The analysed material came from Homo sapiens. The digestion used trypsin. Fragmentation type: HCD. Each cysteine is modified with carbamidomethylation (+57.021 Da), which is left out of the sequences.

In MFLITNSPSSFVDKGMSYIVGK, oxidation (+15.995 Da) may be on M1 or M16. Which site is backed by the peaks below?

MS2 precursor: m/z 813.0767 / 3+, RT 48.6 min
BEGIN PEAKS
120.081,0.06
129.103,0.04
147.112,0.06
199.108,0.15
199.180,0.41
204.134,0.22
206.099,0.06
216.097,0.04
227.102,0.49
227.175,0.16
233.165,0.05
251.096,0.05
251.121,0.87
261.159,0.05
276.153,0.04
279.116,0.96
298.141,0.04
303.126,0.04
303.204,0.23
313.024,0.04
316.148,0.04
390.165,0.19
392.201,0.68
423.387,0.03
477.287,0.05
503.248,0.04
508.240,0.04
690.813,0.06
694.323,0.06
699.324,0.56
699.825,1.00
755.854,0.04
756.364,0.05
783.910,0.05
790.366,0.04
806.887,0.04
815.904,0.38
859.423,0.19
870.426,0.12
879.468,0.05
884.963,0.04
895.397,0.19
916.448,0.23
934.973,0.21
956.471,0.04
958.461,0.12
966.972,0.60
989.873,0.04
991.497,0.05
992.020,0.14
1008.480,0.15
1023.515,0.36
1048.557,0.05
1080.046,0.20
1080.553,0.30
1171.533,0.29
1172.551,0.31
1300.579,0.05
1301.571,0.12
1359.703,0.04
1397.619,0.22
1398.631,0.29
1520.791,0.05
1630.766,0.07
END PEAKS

Localized to M16: MFLITNSPSSFVDKGM[+15.9949]SYIVGK. Ion(s) b2 at 279.116, b3 at 392.201 and y18++ at 966.972: match for M16, no match for M1.

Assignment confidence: high
Assignments:
b2 279.116
a2 251.121
b3 392.201
y18++ 966.972
internal LI-CO 199.180
y15++ 815.904
y19++ 1023.515
y20++ 13C 1080.553
y17++ 916.448
y3 303.204
y2 204.134
y18-CH4SO++ 934.973
y20++ 1080.046
y16++ 859.423
internal LI 227.175
y8 870.426
y18-NH3++ 958.461
y1 147.112
F immonium 120.081
internal FL-CO 233.165
b9 991.497
y15-CH4SO++ 783.910
internal FL 261.159
y12 1359.703
y1-H2O 129.103
b7-NH3 790.366
internal TN 216.097